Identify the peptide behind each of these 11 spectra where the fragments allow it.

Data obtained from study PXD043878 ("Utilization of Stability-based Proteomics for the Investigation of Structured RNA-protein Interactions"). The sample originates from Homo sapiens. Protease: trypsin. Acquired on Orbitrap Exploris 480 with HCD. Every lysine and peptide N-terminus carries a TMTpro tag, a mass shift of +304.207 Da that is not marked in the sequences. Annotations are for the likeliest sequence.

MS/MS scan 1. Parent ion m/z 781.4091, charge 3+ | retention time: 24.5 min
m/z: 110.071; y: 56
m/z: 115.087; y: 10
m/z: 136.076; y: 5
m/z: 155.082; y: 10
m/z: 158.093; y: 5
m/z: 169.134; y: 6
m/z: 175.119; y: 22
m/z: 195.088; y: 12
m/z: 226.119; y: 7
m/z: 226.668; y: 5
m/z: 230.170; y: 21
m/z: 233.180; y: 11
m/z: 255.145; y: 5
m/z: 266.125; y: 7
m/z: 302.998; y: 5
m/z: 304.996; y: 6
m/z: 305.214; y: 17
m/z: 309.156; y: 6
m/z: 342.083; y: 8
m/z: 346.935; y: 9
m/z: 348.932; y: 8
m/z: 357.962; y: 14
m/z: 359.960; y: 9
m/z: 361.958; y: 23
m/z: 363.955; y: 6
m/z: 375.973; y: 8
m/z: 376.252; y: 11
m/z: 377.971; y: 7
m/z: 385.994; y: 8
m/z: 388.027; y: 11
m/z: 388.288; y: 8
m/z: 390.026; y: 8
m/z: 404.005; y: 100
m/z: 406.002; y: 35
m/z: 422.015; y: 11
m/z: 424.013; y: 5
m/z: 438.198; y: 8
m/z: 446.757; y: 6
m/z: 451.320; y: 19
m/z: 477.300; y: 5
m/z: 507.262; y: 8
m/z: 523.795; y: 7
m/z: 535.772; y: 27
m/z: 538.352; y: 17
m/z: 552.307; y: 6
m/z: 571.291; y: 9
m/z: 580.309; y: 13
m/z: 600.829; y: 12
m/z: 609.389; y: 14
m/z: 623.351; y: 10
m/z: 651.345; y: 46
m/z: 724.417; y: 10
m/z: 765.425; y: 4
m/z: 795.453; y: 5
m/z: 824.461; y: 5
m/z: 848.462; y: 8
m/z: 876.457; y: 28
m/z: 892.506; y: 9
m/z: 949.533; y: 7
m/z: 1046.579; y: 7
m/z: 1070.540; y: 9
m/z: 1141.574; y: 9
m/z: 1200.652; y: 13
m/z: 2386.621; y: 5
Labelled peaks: 451.320 (y1+), 538.352 (y2+), 609.389 (y3+), 724.417 (y4+), 795.453 (y5+), 892.506 (y6+), 446.757 (y6++), 949.533 (y7+), 1046.579 (y8+), 523.795 (y8++), 552.307 (y9++), 1200.652 (y10+), 600.829 (y10++), 376.252 (b1+), 477.300 (b2+), 580.309 (b3+), 651.345 (b4+), 876.457 (b6+), 507.262 (b7++), 1070.540 (b8+), 535.772 (b8++), 1141.574 (b9+), 571.291 (b9++), 623.351 (a4+), 848.462 (a6+), 155.082 (PG internal), 195.088 (HG internal), 226.119 (PQ internal), 266.125 (QH internal), 309.156 (PGPG internal), 438.198 (PGPAD internal), 110.071 (immonium H), 305.214 (intact tag)
Top hit: ATCAPQHGAPGPGPADASK as its M+1 isotope (secure)

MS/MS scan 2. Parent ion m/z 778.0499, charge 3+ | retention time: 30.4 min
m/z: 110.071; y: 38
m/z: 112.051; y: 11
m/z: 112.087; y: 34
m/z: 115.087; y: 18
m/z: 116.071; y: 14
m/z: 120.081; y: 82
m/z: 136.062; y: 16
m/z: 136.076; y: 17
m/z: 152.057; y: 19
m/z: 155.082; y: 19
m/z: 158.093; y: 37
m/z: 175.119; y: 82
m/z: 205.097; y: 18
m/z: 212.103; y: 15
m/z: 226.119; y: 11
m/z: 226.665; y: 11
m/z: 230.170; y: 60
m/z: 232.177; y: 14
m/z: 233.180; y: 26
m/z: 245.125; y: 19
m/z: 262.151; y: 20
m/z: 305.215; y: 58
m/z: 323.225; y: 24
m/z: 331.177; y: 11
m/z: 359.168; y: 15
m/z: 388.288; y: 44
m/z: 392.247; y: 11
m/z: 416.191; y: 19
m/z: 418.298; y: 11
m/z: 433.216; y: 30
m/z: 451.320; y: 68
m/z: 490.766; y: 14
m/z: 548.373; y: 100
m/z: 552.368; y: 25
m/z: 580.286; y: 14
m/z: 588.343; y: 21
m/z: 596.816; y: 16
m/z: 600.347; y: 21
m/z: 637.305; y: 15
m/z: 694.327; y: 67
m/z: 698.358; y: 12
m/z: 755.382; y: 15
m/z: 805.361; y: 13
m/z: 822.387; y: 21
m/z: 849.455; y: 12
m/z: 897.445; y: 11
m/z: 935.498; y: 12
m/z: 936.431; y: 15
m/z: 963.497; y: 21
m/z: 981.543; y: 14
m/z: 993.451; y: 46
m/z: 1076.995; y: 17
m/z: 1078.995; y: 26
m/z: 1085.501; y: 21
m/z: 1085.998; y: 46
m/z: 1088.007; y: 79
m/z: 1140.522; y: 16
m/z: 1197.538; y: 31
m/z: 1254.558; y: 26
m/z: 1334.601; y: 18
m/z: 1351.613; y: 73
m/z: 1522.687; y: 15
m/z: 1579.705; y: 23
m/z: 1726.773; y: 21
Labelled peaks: 175.119 (y1+), 262.151 (y2+), 433.216 (y4+), 580.286 (y5+), 637.305 (y6+), 694.327 (y7+), 822.387 (y8+), 936.431 (y9+), 993.451 (y10+), 1140.522 (y11+), 1197.538 (y12+), 1254.558 (y13+), 1351.613 (y14+), 1522.687 (y16+), 1579.705 (y17+), 1726.773 (y18+), 392.247 (b1+), 490.766 (b7++), 698.358 (b12++), 755.382 (b13++), 158.093 (y1-NH3+), 245.125 (y2-NH3+), 359.168 (y3-NH3+), 416.191 (y4-NH3+), 805.361 (y8-NH3+), 1334.601 (y14-NH3+), 588.343 (b3-NH3+), 849.455 (b6-NH3+), 963.497 (b7-NH3+), 155.082 (PG internal), 205.097 (FG internal), 212.103 (NP internal), 112.087 (immonium R-NH3), 120.081 (immonium F), 305.215 (intact tag)
Top hit: SGRFGGNPGGFGNQGGFGNSR as its M+1 isotope (secure)

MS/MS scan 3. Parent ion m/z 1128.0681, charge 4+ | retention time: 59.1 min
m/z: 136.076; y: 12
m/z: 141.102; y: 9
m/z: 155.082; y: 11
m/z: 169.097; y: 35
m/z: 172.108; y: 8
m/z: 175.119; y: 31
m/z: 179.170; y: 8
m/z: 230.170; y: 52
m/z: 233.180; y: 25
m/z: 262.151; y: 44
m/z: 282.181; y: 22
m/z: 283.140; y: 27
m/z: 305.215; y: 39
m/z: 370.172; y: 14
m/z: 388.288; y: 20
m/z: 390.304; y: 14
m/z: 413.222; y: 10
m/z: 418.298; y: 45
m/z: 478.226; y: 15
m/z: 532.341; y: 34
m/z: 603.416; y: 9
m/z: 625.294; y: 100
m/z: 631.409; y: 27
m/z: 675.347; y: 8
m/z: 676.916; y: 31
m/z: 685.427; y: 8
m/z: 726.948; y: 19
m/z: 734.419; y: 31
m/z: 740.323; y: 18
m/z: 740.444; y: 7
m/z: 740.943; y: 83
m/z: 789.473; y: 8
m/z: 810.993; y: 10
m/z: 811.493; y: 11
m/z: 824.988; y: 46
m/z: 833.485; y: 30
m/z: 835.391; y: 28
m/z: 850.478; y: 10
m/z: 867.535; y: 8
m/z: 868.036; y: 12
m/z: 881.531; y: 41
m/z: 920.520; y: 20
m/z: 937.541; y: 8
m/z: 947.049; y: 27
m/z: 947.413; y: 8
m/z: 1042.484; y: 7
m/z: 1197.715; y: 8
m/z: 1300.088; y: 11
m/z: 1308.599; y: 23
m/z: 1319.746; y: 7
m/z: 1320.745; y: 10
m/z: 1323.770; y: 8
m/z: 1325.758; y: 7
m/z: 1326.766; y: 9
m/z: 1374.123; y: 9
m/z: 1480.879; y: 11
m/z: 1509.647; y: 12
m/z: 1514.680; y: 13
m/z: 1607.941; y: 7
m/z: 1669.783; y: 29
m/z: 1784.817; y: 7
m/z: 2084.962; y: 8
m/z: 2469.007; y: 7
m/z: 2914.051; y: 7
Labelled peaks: 175.119 (y1+), 262.151 (y2+), 478.226 (y4+), 625.294 (y5+), 740.323 (y6+), 1669.783 (y12+), 835.391 (y12++), 1784.817 (y13+), 1042.484 (y16++), 1308.599 (y21++), 1374.123 (y22++), 418.298 (b1+), 532.341 (b2+), 631.409 (b3+), 734.419 (b4+), 833.485 (b5+), 920.520 (b6+), 676.916 (b7++), 1480.879 (b8+), 740.943 (b8++), 789.473 (b9++), 824.988 (b10++), 881.531 (b11++), 947.049 (b12++), 1300.088 (y21-NH3++), 390.304 (a1+), 603.416 (a3+), 141.102 (PA-CO internal), 155.082 (PG internal), 169.097 (PA internal), 282.181 (PAI internal), 283.140 (PGQ internal), 370.172 (PGQS internal), 413.222 (PAIM internal), 136.076 (immonium Y), 305.215 (intact tag)
Top hit: LNVCVSKQPAIMPGQSYGLEDGSCSYKDFSESR as its M+1 isotope (secure)

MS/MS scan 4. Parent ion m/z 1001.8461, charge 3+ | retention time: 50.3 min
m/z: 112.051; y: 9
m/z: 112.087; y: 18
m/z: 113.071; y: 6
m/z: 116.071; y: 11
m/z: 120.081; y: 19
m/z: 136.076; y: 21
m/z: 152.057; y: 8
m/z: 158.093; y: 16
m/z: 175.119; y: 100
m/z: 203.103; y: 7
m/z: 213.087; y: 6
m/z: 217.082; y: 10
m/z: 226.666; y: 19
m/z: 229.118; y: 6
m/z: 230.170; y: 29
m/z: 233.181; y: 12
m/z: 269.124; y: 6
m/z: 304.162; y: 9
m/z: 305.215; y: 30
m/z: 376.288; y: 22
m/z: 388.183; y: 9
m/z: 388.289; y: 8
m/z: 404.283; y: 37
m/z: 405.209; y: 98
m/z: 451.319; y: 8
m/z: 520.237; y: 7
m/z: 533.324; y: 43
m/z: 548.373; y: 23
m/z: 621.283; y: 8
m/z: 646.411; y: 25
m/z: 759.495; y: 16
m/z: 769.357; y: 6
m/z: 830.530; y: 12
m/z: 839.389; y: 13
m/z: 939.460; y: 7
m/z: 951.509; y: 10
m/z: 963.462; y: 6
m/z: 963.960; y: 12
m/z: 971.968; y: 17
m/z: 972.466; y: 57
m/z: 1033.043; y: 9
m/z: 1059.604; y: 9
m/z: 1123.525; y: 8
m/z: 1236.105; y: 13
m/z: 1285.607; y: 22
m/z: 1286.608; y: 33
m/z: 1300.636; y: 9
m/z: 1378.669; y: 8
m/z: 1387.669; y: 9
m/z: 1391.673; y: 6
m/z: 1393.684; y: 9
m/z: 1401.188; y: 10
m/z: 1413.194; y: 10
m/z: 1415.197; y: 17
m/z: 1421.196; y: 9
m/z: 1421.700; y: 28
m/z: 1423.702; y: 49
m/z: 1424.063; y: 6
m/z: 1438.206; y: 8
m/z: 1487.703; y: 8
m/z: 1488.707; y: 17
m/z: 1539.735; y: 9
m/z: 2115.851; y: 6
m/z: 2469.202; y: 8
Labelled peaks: 175.119 (y1+), 304.162 (y2+), 405.209 (y3+), 520.237 (y4+), 621.283 (y5+), 839.389 (y7+), 1285.607 (y11+), 1487.703 (y13+), 971.968 (y17++), 2469.202 (y22+), 404.283 (b1+), 533.324 (b2+), 646.411 (b3+), 759.495 (b4+), 830.530 (b5+), 1059.604 (b7+), 158.093 (y1-NH3+), 388.183 (y3-NH3+), 963.462 (y17-NH3++), 376.288 (a1+), 203.103 (TT internal), 217.082 (TD internal), 112.087 (immonium R-NH3), 120.081 (immonium F), 136.076 (immonium Y), 305.215 (intact tag), 963.960 (y17-NH3++ isotope), 972.466 (y17++ isotope), 1286.608 (y11+ isotope), 1488.707 (y13+ isotope)
Top hit: VEIIANDQGNRTTPSYVAFTDTER as its M+2 isotope (uncertain); else VEILANDQGNRTTPSYVAFTDTER as its M+2 isotope (outside chance); else VEIIANDQGN[+0.9840]RTTPSYVAFTDTER as its M+1 isotope (outside chance)

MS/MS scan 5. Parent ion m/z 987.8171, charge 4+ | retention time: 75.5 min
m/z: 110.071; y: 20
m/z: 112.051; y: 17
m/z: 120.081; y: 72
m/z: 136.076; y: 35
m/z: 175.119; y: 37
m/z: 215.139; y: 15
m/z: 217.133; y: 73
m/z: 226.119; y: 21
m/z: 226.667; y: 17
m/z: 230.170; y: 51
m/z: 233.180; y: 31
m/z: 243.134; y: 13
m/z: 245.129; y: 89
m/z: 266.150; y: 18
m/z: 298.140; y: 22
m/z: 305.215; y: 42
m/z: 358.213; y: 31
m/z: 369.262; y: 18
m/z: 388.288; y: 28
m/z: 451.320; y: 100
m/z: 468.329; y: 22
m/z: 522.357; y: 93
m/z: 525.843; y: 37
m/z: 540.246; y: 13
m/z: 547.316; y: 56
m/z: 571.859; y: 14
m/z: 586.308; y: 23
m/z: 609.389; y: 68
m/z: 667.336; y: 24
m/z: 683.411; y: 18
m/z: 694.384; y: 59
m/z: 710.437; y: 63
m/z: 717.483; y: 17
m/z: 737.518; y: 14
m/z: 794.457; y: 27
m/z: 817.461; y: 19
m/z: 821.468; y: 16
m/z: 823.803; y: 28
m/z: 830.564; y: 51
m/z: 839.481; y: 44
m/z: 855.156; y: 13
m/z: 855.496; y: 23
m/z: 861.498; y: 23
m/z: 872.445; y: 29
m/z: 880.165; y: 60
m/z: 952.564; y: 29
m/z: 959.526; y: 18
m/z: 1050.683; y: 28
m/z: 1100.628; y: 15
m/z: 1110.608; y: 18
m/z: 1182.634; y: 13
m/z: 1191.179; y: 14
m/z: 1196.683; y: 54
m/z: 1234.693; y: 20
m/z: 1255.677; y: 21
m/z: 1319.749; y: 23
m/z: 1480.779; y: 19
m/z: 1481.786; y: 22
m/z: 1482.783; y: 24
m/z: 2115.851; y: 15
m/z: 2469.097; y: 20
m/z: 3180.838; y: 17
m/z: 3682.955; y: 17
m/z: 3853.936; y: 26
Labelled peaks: 451.320 (y1+), 522.357 (y2+), 609.389 (y3+), 710.437 (y4+), 839.481 (y5+), 952.564 (y6+), 1196.683 (y8+), 737.518 (b1+), 369.262 (b1++), 468.329 (b3++), 1050.683 (b4+), 525.843 (b4++), 683.411 (b10+++), 1191.179 (b13++), 794.457 (b13+++), 1234.693 (b14++), 1319.749 (b16++), 880.165 (b16+++), 821.468 (y5-H2O+), 215.139 (LE-CO internal), 217.133 (PF-CO internal), 243.134 (LE internal), 245.129 (PF internal), 358.213 (IPF internal), 120.081 (immonium F), 136.076 (immonium Y), 305.215 (intact tag)
Top hit: KVVDYTTAKEFADSLGIPFLETSAK as its M+1 isotope (secure)

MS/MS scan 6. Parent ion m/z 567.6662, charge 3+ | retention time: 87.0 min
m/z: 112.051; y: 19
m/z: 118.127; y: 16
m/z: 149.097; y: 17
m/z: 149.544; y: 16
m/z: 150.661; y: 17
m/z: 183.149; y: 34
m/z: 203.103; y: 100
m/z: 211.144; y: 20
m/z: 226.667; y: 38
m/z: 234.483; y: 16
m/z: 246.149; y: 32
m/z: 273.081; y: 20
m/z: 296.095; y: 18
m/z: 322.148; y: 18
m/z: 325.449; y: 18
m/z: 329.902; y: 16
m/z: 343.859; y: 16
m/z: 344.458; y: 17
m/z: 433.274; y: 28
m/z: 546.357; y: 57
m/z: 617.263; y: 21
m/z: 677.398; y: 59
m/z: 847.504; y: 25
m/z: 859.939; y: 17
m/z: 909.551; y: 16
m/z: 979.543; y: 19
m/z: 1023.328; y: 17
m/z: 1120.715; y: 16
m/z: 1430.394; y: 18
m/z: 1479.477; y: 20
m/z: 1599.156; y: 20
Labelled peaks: 203.103 (y2+), 433.274 (b1+), 546.357 (b2+), 677.398 (b3+), 847.504 (b5+)
Top hit: QLMVAMPLLPVPS as its M+1 isotope (favoured)

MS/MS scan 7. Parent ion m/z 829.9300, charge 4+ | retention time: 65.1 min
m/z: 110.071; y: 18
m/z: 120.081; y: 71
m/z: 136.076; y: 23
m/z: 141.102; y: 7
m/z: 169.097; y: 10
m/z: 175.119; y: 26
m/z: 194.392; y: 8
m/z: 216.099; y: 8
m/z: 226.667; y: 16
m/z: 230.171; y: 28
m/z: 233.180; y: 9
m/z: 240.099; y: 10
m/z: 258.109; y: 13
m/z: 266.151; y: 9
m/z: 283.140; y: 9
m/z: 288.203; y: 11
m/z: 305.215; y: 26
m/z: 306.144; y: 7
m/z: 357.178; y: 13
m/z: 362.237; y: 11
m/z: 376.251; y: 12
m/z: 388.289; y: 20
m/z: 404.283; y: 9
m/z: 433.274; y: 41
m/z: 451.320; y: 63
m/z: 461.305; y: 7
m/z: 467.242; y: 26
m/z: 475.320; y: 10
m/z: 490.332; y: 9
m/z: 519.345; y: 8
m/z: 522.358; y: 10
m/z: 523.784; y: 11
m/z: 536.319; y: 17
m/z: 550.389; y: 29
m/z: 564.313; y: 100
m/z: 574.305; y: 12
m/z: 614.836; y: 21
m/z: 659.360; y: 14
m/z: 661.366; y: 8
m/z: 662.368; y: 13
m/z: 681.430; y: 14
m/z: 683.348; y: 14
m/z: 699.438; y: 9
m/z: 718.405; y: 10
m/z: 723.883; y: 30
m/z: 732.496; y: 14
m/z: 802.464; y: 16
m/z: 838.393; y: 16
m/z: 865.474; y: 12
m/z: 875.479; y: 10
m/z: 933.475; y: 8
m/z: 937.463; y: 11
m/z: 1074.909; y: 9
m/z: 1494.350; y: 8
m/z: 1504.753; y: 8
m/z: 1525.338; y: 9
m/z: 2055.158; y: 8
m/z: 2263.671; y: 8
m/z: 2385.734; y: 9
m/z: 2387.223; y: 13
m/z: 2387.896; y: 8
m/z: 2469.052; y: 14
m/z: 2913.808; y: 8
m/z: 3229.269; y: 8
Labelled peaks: 451.320 (y1+), 550.389 (y2+), 681.430 (y3+), 376.251 (b1+), 933.475 (b5+), 467.242 (b5++), 523.784 (b6++), 574.305 (b7++), 659.360 (b9++), 723.883 (b10++), 614.836 (b8-H2O++), 283.140 (PAN internal), 110.071 (immonium H), 120.081 (immonium F), 136.076 (immonium Y), 305.215 (intact tag)
Top hit: AYHEQLTVAEITNACFEPANQMVK as its M+1 isotope (favoured); else AYHEQLTVAEITN[+0.9840]ACFEPANQMVK (outside chance)

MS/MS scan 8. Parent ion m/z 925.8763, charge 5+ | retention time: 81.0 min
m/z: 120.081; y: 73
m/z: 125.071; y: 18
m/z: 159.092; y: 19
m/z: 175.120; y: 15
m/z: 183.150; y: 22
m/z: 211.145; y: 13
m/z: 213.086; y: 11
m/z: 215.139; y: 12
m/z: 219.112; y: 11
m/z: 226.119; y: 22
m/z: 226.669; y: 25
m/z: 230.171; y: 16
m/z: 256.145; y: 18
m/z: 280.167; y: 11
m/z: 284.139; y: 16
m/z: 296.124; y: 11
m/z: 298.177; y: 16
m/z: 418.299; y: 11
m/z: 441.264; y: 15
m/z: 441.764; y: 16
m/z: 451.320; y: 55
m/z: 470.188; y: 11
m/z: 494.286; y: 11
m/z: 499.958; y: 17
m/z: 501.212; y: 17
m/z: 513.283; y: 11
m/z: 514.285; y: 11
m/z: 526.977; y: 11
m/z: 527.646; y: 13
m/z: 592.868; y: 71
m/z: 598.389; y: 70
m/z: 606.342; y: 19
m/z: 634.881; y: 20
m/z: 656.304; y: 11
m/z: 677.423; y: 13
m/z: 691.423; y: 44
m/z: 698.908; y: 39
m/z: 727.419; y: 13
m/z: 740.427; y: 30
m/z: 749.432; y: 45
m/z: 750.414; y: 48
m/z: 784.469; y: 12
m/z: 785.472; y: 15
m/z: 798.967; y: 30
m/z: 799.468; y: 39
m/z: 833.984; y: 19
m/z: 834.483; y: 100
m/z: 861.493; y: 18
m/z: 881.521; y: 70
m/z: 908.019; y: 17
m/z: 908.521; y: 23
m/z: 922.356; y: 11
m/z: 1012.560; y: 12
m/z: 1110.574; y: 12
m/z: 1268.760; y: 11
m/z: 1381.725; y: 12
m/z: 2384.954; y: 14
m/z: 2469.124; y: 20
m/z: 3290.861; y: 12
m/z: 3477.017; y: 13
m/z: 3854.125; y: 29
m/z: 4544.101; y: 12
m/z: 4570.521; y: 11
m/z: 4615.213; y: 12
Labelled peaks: 451.320 (y1+), 598.389 (y2+), 784.469 (y3+), 881.521 (y4+), 441.264 (y4++), 1012.560 (y5+), 1381.725 (y9+), 592.868 (b5++), 698.908 (b7++), 749.432 (b8++), 798.967 (b9++), 834.483 (b10++), 908.019 (b11++), 740.427 (b8-H2O++), 183.150 (PI-CO internal), 211.145 (PI internal), 213.086 (PD internal), 219.112 (AF internal), 256.145 (PW-CO internal), 280.167 (PIS-H2O internal), 284.139 (PW internal), 298.177 (PIS internal), 501.212 (PSANM internal), 656.304 (PISGWN[+0.9840] internal), 120.081 (immonium F), 159.092 (immonium W), 441.764 (y4++ isotope), 799.468 (b9++ isotope), 908.521 (b11++ isotope)
Top hit: KIGYNPDTVAFVPISGWN[+0.9840]GDNM[+15.9949]LEPSANMPWFK (favoured); else KIGYNPDTVAFVPISGWNGDN[+0.9840]M[+15.9949]LEPSANMPWFK (outside chance); else KIGYNPDTVAFVPISGWNGDNM[+15.9949]LEPSANMPWFK as its M+1 isotope (outside chance)

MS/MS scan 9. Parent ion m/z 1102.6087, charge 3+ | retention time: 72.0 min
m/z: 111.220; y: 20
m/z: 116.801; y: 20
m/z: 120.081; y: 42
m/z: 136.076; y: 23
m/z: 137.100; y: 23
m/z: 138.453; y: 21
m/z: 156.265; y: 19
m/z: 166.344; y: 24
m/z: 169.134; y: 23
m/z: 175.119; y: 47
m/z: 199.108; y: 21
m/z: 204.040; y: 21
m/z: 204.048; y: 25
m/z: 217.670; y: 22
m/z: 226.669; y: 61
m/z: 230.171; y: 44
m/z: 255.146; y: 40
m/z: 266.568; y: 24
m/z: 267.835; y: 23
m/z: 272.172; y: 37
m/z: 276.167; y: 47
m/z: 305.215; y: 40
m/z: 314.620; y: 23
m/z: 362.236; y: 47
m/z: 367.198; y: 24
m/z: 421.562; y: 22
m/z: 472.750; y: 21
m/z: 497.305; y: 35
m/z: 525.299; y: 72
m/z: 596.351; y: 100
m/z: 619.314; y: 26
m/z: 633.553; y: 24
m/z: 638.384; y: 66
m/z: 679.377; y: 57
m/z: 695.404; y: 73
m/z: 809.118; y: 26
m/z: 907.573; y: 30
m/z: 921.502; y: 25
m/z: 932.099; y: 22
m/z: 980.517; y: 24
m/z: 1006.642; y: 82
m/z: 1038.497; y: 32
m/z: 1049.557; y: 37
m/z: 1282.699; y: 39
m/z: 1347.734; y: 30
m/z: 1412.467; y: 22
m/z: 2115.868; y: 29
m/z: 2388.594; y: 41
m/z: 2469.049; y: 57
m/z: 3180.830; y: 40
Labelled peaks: 175.119 (y1+), 272.172 (y2+), 596.351 (y6+), 907.573 (y9+), 1006.642 (y10+), 362.236 (b1+), 525.299 (b2+), 638.384 (b3+), 695.404 (b4+), 921.502 (b6+), 1049.557 (b7+), 255.146 (y2-NH3+), 497.305 (a2+), 136.076 (immonium Y), 305.215 (intact tag)
Top hit: GYLGPEQLPDCLKGCDVVVIPAGVPR as its M+2 isotope (probable)

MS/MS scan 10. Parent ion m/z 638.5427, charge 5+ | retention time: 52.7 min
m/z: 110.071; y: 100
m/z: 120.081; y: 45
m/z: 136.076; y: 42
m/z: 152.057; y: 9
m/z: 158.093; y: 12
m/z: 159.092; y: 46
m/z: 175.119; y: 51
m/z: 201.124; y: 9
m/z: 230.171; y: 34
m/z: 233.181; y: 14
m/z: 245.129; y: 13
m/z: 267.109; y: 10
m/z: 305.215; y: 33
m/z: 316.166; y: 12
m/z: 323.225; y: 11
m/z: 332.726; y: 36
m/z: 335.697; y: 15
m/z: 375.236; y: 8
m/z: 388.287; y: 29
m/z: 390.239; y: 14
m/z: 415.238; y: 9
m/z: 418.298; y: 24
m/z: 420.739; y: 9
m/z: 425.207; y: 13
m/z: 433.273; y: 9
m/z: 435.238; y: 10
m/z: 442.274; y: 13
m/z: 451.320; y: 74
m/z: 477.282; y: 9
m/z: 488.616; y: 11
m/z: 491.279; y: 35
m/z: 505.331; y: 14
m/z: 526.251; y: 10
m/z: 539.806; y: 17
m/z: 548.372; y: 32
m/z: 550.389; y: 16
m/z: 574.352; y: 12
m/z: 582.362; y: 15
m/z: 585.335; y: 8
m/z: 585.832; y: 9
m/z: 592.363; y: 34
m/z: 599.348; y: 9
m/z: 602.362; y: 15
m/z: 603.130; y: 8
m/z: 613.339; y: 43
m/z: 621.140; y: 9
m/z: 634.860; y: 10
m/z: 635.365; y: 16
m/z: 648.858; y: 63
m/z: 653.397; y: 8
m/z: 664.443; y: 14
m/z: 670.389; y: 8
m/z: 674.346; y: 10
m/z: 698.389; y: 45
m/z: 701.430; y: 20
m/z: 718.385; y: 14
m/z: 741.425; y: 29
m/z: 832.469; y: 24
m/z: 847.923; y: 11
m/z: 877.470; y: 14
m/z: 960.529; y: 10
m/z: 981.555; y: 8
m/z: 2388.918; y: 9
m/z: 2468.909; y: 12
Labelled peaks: 175.119 (y1+), 664.443 (y3+), 332.726 (y3++), 390.239 (y4++), 585.335 (y7++), 718.385 (y9++), 847.923 (y12++), 981.555 (b5+), 491.279 (b5++), 539.806 (b6++), 613.339 (b7++), 648.858 (b8++), 698.389 (b9++), 877.470 (b13++), 158.093 (y1-NH3+), 245.129 (PF internal), 267.109 (HE internal), 316.166 (PFA internal), 110.071 (immonium H), 120.081 (immonium F), 136.076 (immonium Y), 305.215 (intact tag), 585.832 (y7++ isotope)
Top hit: FREMIPFAVVGSDHEYQVN[+0.9840]GKR (secure)

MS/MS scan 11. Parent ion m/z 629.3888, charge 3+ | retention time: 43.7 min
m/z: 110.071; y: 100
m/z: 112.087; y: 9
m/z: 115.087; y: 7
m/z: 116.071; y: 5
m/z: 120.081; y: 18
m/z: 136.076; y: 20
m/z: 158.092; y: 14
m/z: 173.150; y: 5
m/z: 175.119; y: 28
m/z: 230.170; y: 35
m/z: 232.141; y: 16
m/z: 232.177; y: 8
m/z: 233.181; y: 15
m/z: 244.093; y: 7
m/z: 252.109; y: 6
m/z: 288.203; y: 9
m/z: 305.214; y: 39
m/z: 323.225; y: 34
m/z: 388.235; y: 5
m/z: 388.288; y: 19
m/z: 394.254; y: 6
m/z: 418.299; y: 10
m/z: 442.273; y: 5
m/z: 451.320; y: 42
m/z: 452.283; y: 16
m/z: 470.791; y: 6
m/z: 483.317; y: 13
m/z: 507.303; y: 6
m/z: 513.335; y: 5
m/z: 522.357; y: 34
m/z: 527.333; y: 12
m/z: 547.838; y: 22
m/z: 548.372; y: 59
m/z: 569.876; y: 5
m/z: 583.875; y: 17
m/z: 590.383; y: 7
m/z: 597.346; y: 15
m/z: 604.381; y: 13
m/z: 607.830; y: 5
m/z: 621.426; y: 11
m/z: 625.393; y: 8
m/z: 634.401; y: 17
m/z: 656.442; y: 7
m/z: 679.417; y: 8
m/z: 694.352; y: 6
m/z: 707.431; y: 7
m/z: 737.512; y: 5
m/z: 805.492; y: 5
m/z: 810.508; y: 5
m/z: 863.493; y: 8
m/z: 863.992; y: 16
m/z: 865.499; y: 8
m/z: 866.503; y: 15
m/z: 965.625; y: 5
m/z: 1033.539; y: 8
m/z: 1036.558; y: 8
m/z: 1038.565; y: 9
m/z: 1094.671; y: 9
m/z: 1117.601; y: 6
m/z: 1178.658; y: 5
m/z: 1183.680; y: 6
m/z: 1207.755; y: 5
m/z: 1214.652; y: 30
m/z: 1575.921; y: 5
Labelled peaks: 451.320 (y1+), 548.372 (y2+), 679.417 (y3+), 1036.558 (y6+), 737.512 (b1+), 965.625 (b3+), 483.317 (b3++), 1094.671 (b4+), 547.838 (b4++), 1207.755 (b5+), 604.381 (b5++), 388.235 (y4-NH3++), 305.214 (intact tag)
Top hit: KIN[+0.9840]ELMPK (secure)